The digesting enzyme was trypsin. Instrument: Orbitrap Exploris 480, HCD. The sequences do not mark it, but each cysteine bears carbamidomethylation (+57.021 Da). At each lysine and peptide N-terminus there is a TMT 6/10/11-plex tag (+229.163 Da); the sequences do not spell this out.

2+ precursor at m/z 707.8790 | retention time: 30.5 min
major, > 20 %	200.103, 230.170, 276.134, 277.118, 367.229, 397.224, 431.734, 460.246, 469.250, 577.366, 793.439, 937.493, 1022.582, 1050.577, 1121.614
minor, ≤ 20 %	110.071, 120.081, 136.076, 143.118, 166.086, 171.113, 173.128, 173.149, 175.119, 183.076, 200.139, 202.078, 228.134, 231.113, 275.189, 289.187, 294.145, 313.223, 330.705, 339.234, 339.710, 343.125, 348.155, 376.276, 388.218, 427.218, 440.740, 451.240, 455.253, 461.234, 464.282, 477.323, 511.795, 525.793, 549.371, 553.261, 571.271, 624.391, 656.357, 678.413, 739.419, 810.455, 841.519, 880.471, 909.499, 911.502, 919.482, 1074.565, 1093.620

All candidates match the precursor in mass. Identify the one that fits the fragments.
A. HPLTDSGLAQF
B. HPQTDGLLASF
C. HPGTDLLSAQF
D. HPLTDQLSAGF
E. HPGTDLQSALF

HPLTDSGLAQF, option A. How many b and y ions match? 15 for A, 3 for B, 7 for C, 9 for D and 3 for E.

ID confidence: high
Ions assigned: y1 at 166.09 | y2 at 294.15 | b1 at 367.23 | b2 at 464.28 | b3 at 577.37 | b4 at 678.41 | b5 at 793.44 | b5²⁺ at 397.22 | b6 at 880.47 | b6²⁺ at 440.74 | b7 at 937.49 | b7²⁺ at 469.25 | b8 at 1050.58 | b8²⁺ at 525.79 | b9 at 1121.61 | y2-H2O at 276.13 | y2-NH3 at 277.12 | y3-NH3 at 348.16 | b5-H2O²⁺ at 388.22 | b6-H2O²⁺ at 431.73 | b7-H2O at 919.48 | b7-H2O²⁺ at 460.25 | a1 at 339.23 | a3 at 549.37 | a7 at 909.50 | a8 at 1022.58 | a9 at 1093.62 | internal GL-CO at 143.12 | internal GL at 171.11 | internal AQ at 200.10 | internal PLTD at 427.22 | internal PLTDSG at 571.27 | imm H at 110.07 | imm F at 120.08 | whole tag at 230.17